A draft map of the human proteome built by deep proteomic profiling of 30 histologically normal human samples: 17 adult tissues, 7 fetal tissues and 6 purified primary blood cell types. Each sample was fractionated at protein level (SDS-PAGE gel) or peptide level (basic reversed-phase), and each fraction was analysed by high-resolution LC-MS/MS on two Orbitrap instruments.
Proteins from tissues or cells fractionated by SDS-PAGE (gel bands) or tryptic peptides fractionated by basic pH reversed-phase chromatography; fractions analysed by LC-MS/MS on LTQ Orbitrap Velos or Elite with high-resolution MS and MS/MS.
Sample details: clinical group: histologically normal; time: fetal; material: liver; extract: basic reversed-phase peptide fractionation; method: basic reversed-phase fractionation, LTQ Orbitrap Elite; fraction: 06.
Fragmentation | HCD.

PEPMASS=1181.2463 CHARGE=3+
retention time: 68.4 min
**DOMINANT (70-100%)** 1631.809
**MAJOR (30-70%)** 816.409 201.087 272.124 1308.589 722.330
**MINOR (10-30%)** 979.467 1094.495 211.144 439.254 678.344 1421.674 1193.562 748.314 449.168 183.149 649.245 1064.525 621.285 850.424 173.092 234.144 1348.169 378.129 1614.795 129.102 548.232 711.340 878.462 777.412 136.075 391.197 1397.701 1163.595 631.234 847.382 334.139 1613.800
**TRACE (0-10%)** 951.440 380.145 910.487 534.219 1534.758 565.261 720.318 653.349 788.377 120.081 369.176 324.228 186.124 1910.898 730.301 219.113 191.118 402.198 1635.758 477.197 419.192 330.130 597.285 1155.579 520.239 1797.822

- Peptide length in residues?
  33 residues long.

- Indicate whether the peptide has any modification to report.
  Modifications to report: none.

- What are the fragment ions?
  y2 at 234.14, y6 at 621.29, y7 at 722.33, y8 at 850.42, y9 at 979.47, y10 at 1094.50, y11 at 1193.56, y11^2+ at 597.29, y12 at 1308.59, y13 at 1421.67, y13^2+ at 711.34, y14 at 1534.76, y15 at 1631.81, y15^2+ at 816.41, y25^2+ at 1348.17, y26^2+ at 1397.70, b2 at 201.09, b3 at 272.12, b4 at 419.19, b5 at 534.22, b6 at 649.25, b7 at 748.31, b8 at 847.38, b17 at 1797.82, b18 at 1910.90, y1-H2O at 129.10, y15-H2O at 1613.80, y15-NH3 at 1614.80, b6-H2O at 631.23, b7-H2O at 730.30, a2 at 173.09, a4 at 391.20, a7 at 720.32, int(IP-CO) at 183.15, int(GK) at 186.12, int(AF-CO) at 191.12, int(IP) at 211.14, int(AF) at 219.11, int(IPL) at 324.23, int(DDV) at 330.13, int(AFD) at 334.14, int(FDD) at 378.13, int(TDY) at 380.15, int(GKTD) at 402.20, int(PLLD) at 439.25, int(AFDD) at 449.17, int(FDDV) at 477.20, int(PLLDVD) at 653.35, immonium F at 120.08, immonium Y at 136.08

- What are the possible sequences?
  AEAFDDVVGETVGKTDYIPLLDVDEKTGNSESK
Est. probability: 99%

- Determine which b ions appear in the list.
  b2, b3, b4, b5, b6, b7, b8, b17 and b18.

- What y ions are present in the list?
  y2, y6, y7, y8, y9, y10, y11, y12, y13, y14, y15, y25 and y26.

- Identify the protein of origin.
  Microtubule-associated protein 4 (MAP4, P27816), residues 31 to 63.

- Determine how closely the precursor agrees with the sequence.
  Error in ppm: +4.9 (calculated m/z 1181.2405).